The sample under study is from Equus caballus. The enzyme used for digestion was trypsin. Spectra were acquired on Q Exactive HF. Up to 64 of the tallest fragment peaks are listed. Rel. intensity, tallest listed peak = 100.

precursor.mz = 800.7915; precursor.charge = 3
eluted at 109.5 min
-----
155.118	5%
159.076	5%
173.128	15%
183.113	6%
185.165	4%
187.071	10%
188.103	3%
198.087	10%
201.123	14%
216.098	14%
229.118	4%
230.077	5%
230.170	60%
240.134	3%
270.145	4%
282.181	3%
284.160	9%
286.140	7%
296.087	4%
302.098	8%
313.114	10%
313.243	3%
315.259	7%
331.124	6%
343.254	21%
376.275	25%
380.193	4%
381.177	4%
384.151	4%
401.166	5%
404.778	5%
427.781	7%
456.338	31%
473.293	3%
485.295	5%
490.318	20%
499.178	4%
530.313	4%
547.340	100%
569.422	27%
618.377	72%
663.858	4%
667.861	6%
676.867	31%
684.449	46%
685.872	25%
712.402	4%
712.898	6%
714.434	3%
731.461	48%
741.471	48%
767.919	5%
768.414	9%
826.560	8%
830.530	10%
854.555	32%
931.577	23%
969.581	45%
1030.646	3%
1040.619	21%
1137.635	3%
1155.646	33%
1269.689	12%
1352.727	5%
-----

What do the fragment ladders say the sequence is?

The 3+ precursor ion, m/z 800.7915, has neutral mass 2399.353 Da.

y series, C-terminal residue first, counted from water plus a proton (19.018):
y1 376.275: +357.257 = K(+229.16)
y2 490.318: +114.043 = N
y3 547.340: +57.022 = G
y4 618.377: +71.037 = A
y5 731.461: +113.084 = L/I
y6 830.530: +99.069 = V
y7 931.577: +101.047 = T
y8 1030.646: +99.069 = V
Taking the last y ion from MH+ leaves 1369.71 = an unassigned stretch

b series, N-terminal residue first, counted from a proton (1.007):
b1 343.254: +342.247 = L/I with the terminal +229.16
b2 456.338: +113.084 = L/I
b3 569.422: +113.084 = L/I
b4 684.449: +115.027 = D
b5 741.471: +57.022 = G
b6 854.555: +113.084 = L/I
b7 969.581: +115.026 = D
b8 1040.619: +71.038 = A
b9 1155.646: +115.027 = D
b10 1269.689: +114.043 = N

The complement of y 1030.646 lies 101.03 from b 1269.689: T

[TMT6plex]-IILDGLDADNTVTVIAGNK[TMT6plex] matches; calculated mass 2399.368 Da. These steps cannot tell L from I.

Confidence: 0.99
Ion assignments:
y1: 376.275
y2: 490.318
y3: 547.340
y4: 618.377
y5: 731.461
y6: 830.530
y7: 931.577
y8: 1030.646
b1: 343.254
b2: 456.338
b3: 569.422
b4: 684.449
b5: 741.471
b6: 854.555
b7: 969.581
b8: 1040.619
b9: 1155.646
b10: 1269.689
y2-17: 473.293
y3-17: 530.313
y5-17: 714.434
b9-18: 1137.635
b11-18: 1352.727
a1: 315.259
a6: 826.560
internal DA-28: 159.076
internal TV-28: 173.128
internal TV-18: 183.113
internal DA: 187.071
internal NT-28: 188.103
internal NT-18: 198.087
internal TV: 201.123
internal NT: 216.098
internal LD: 229.118
internal DN: 230.077
internal LDG: 286.140
internal DAD: 302.098
internal DNT-18: 313.114
internal DNT: 331.124
internal DGLD: 401.166
tag ion: 230.170